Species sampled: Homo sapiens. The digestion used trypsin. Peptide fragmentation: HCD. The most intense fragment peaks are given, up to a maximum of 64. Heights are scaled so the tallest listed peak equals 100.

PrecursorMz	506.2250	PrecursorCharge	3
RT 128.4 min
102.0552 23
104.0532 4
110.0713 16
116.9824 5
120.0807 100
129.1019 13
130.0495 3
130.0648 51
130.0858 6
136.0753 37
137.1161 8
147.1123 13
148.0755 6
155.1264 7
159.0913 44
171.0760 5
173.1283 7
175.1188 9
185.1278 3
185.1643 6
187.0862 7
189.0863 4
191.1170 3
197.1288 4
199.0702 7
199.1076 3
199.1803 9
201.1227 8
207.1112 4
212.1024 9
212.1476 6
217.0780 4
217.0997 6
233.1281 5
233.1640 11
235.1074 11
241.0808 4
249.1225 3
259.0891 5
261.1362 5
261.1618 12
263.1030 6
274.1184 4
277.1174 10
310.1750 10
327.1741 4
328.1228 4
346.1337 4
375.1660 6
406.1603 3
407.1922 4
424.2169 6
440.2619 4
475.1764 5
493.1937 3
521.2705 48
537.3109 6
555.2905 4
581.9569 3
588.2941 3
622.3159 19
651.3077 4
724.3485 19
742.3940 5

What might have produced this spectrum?
ESFEESWTPNYK
Certainty: 99%

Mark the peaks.
a1 (102.0552), immonium F (120.0807), y1-H2O (129.1019), y1-NH3 (130.0858), immonium Y (136.0753), y1 (147.1123), immonium W (159.0913), a2 (189.0863), b2-H2O (199.0702), int TP (199.1076), int SF-CO (207.1112), int PN (212.1024), b2 (217.0780), int SF (235.1074), int EE-H2O (241.0808), int FE-CO (249.1225), int EE (259.0891), y4^2 (261.1362), int SW (274.1184), int FE (277.1174), y2 (310.1750), b3-H2O (346.1337), int SWT (375.1660), int FEE (406.1603), y3-NH3 (407.1922), y3 (424.2169), b4-H2O (475.1764), b4 (493.1937), y4 (521.2705), y5 (622.3159)

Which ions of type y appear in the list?
y1, y2, y3, y4 and y5.

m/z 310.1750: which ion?
The signal at m/z 310.1750 corresponds to y2, namely the last 2 residues (YK), charge 1+.

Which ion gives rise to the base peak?
The signal at m/z 120.0807 corresponds to immonium F, namely the immonium ion of phenylalanine.

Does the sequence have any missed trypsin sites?
No.